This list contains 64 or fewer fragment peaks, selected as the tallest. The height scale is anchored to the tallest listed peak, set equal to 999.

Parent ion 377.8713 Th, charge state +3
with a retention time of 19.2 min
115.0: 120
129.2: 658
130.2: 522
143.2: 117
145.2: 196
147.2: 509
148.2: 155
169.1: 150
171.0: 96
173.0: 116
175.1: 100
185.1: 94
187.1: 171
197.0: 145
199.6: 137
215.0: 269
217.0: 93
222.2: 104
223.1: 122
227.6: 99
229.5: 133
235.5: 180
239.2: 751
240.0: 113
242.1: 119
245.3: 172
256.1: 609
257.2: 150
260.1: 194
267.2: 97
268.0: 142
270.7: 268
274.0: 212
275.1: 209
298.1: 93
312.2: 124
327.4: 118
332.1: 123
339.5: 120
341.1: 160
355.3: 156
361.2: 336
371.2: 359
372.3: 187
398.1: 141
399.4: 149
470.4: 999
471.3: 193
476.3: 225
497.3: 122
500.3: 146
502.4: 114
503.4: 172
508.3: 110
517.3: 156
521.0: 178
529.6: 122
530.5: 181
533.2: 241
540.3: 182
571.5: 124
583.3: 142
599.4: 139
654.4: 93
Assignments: 147.2 y1, 260.1 y2, 361.2 y3, 476.3 y4, 533.2 y5, 267.2 y5 2+, 256.1 b2, 355.3 b3, 470.4 b4, 599.4 b5, 471.3 b4 isotope
Interpretation: VRVDEGDTIK
Estimated confidence: confident, 99%
Elemental formula: C47H82N14O18
Calculated monoisotopic mass: 1130.5932 Da
Backbone bonds with an ion: 8 of 9
From protein: DNA-directed RNA polymerase subunit beta' (rpoC, A9W8N9)
Taxon: Methylorubrum extorquens
Neutral mass: 1130.592 Da

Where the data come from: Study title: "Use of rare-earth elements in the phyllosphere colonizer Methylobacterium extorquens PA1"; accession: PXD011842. The sample was sourced from Methylorubrum extorquens PA1. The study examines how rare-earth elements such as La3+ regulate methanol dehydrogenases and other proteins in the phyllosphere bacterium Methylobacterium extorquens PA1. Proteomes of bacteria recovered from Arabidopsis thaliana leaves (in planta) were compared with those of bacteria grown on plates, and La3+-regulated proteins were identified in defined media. Conditions of this sample: strain: PA1; material: bacterial cells. enzyme=trypsin. Instrument: Orbitrap Fusion (fragmentation by HCD). Expect fragment mass errors of up to 0.5 m/z.